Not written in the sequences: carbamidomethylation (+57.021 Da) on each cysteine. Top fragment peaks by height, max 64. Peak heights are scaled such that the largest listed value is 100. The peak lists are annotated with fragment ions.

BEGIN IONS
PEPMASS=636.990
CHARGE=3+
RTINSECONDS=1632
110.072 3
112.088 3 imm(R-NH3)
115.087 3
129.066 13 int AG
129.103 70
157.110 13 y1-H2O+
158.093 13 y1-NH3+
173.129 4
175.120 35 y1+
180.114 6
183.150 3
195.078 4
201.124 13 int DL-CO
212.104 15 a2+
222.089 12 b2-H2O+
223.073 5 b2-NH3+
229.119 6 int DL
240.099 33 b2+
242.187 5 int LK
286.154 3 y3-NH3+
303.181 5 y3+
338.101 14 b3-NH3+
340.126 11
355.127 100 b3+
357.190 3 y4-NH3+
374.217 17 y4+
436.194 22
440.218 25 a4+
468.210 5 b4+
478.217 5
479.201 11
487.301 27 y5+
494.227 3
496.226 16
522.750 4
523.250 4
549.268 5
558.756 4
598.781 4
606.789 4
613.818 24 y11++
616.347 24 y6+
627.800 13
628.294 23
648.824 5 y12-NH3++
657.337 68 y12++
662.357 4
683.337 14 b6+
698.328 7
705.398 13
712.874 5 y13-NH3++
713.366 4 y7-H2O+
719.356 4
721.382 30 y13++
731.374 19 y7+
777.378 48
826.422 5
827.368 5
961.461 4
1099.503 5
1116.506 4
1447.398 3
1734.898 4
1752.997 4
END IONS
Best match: [Gln->pyro-Glu]-QQDLKSPNQRDEIAGAR, confident, 99%
Share of listed intensity explained: 63%
Bond coverage: 11 of 16
From protein: Catenin alpha-3 (CTNNA3, Q9UI47)
Location: 192-208
Taxon: Homo sapiens
Neutral mass: 1907.948 Da

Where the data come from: The sample derives from Homo sapiens. Enzymatic digestion was performed using trypsin. Fragmentation: HCD.